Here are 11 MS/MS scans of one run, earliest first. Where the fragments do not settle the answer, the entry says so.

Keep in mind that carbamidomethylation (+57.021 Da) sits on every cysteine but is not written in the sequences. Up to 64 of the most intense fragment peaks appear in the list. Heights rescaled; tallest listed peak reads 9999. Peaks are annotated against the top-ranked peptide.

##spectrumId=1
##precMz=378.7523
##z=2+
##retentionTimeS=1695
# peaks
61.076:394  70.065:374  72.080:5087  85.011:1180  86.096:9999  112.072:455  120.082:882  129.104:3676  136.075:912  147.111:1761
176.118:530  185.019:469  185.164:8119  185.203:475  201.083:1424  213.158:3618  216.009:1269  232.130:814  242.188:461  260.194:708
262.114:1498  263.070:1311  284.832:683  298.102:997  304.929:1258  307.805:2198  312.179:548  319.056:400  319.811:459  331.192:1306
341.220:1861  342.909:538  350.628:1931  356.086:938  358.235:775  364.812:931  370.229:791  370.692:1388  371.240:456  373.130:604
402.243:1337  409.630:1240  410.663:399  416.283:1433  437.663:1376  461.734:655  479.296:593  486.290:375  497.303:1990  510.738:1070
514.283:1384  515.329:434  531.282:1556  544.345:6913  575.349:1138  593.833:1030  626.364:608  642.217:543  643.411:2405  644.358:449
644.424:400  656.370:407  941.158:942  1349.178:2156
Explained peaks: y(1) +K = 147.111; y(2) +L = 260.194; y(4) +GV = 416.283; y(5) +Q = 544.345; y(6) +V = 643.411; b(2) +IV = 213.158; b(3) +Q = 341.220; b(5) +GV = 497.303; b(5)-H2O = 479.296; a(2) = 185.164; precursor-NH3(2+) = 370.229; Imm-V = 72.080; Imm-L/I = 86.096
Likeliest peptide: IVQGVLK (0.25); alternatively LVQGVIK (0.25); alternatively LVGINLK (0.15); alternatively something unlisted (0.35)

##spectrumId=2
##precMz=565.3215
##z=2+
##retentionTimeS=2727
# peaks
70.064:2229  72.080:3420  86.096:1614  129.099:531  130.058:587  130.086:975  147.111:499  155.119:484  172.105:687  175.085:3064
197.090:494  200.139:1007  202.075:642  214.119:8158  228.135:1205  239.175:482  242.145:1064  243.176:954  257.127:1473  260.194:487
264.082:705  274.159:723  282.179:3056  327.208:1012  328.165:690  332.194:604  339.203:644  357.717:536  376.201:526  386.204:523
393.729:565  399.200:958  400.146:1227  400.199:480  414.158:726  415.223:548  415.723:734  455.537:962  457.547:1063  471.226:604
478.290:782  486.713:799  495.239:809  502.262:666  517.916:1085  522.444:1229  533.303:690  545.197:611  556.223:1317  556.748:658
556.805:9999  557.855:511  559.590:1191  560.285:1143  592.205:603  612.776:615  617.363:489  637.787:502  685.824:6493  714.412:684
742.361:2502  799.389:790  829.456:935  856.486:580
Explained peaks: -
Likeliest peptide: no confident match

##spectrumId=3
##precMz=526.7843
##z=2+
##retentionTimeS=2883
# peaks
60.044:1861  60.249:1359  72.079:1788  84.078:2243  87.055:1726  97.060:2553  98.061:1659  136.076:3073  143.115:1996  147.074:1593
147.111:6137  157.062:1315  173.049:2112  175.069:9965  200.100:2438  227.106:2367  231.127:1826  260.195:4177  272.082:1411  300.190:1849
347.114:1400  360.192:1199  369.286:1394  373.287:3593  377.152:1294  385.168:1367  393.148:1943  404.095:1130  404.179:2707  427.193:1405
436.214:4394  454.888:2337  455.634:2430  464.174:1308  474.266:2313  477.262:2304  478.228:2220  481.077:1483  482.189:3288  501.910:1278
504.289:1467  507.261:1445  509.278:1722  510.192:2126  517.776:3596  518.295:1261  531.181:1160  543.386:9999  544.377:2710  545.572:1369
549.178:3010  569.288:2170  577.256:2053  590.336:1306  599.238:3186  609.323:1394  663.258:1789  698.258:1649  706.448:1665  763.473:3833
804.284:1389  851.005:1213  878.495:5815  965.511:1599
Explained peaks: -
Likeliest peptide: no confident match

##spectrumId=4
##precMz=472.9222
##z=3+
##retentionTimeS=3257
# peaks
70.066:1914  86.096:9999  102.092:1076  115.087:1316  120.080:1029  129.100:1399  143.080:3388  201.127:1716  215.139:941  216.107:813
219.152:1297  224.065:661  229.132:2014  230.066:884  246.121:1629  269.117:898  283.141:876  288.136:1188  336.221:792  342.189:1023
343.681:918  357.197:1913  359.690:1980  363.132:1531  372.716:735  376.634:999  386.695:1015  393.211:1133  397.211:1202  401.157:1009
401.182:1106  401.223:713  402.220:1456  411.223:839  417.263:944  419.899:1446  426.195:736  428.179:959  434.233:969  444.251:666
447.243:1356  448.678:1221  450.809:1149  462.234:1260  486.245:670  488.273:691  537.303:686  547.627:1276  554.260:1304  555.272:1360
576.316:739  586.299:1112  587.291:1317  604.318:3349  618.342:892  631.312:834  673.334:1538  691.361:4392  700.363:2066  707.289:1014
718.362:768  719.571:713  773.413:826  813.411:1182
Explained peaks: -
Likeliest peptide: unknown

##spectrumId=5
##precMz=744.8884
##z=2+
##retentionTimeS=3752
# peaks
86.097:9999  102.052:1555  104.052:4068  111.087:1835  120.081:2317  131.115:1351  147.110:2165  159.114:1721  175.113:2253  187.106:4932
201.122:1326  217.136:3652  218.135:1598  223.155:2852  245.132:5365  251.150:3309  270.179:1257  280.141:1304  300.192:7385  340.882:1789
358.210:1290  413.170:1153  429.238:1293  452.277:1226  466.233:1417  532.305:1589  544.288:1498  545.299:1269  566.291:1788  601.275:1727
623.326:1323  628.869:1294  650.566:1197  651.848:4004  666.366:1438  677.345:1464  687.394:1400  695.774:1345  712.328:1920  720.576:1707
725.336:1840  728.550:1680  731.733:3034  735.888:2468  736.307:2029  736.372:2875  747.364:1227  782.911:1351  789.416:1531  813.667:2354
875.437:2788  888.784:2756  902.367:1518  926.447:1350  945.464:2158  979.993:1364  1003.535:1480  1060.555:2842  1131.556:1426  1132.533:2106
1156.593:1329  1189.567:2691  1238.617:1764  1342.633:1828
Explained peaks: -
Likeliest peptide: no confident match

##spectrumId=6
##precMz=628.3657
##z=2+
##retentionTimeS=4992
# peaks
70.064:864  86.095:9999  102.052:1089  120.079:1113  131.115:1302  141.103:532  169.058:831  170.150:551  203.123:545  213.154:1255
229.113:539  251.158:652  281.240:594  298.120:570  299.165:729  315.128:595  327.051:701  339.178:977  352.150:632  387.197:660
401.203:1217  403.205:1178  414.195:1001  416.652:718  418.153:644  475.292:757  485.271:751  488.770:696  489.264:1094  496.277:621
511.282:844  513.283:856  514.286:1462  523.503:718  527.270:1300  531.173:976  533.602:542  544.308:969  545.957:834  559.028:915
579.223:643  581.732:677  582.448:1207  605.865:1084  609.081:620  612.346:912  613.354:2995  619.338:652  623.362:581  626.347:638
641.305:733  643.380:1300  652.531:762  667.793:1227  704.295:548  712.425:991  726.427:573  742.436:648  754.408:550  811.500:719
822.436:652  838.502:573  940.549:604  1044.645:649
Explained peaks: -
Likeliest peptide: unassigned

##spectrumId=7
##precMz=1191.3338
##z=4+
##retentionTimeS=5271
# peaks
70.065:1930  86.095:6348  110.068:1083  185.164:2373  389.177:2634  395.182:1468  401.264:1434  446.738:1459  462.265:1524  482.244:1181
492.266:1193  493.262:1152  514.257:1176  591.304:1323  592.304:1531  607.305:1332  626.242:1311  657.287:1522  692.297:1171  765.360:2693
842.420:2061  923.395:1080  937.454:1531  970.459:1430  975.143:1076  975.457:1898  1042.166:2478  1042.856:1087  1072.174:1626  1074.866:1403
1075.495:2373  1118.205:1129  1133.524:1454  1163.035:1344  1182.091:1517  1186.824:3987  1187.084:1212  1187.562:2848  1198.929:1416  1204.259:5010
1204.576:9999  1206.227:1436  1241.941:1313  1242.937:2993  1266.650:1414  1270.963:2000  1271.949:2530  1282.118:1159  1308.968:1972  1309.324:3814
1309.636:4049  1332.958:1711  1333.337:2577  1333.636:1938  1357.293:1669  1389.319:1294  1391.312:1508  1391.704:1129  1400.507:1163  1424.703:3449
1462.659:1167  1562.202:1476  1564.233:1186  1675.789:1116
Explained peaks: -
Likeliest peptide: not identified

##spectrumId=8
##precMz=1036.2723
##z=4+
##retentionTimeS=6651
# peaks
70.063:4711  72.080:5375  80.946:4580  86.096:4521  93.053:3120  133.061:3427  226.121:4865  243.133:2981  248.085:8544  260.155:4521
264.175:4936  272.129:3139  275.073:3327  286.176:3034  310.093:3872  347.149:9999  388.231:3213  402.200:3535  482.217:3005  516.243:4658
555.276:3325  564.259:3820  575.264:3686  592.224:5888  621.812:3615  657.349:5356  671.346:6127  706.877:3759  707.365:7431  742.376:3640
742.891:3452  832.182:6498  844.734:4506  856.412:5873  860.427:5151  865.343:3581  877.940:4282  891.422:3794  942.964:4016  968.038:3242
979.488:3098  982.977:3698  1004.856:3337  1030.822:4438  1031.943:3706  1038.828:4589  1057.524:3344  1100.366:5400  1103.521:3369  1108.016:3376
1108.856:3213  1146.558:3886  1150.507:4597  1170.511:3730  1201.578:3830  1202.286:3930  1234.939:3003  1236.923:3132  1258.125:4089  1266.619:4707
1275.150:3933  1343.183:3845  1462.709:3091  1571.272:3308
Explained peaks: y(1) +N = 133.061; y(2) +D = 248.085; y(3) +V = 347.149; y(5) +EV = 575.264; b(10) = 1057.524; b(12)(2+) +AN = 621.812; b(13)(2+) +V = 671.346; b(14)(2+) +A = 706.877; b(15)(2+) +A = 742.376; b(25)(2+) = 1275.150; b(25)-NH3(2+) = 1266.619; Imm-P = 70.063; Imm-V = 72.080; Imm-L/I = 86.096
Likeliest peptide: FRSDVPQGGLANVAATVMNLHGLEAPSNYETTLIEVVDN (0.90)

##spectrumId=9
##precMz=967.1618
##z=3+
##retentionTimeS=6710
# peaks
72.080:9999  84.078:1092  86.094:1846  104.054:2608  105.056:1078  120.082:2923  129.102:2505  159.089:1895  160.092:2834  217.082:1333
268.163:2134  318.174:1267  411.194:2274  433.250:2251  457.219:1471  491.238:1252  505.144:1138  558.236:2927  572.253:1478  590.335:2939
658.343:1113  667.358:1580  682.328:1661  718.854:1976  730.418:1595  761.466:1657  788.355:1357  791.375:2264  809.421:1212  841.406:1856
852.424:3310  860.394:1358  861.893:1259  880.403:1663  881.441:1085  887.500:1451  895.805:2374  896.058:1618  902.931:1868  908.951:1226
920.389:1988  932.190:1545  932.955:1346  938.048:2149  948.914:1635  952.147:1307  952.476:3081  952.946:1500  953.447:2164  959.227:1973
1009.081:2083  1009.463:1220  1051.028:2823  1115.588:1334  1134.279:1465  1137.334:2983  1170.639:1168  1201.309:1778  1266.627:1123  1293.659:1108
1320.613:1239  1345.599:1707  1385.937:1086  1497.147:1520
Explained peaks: -
Likeliest peptide: unassigned

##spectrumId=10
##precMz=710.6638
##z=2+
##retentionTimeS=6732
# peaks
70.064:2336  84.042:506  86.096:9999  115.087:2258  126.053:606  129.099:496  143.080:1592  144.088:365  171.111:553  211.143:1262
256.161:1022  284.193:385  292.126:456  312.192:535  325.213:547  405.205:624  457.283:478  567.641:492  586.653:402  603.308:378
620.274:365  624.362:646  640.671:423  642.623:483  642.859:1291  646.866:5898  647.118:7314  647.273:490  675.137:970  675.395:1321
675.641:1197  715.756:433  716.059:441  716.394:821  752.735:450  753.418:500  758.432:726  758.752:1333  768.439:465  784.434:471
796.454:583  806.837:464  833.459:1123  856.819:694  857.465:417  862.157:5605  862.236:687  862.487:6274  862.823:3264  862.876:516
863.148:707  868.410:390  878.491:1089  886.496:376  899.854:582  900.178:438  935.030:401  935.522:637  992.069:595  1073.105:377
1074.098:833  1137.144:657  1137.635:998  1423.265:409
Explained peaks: -
Likeliest peptide: none found

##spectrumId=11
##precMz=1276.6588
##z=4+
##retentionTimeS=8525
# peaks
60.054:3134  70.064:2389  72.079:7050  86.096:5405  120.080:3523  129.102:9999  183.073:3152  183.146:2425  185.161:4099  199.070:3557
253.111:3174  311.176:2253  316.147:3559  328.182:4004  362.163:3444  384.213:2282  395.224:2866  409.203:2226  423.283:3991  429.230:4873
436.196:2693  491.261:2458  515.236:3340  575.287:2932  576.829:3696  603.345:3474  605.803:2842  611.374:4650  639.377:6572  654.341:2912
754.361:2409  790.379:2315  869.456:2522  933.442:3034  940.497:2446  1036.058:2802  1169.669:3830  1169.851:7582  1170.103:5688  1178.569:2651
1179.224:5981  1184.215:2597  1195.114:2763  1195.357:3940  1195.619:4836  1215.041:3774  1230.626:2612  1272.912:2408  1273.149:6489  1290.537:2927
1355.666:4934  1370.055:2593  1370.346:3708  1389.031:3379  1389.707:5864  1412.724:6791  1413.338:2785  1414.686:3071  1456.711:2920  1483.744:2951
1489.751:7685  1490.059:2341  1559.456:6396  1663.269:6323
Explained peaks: -
Likeliest peptide: unknown

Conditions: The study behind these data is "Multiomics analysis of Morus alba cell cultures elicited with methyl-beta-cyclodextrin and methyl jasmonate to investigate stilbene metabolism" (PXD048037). Sample source (organism): Morus alba. Experimental condition: material: suspension culture cells; extract: total protein, phenol extraction, tryptic digest; time: 24 h. Digest: trypsin. Fragmentation by CID; spectra measured on 6550 iFunnel Q-TOF LC/MS.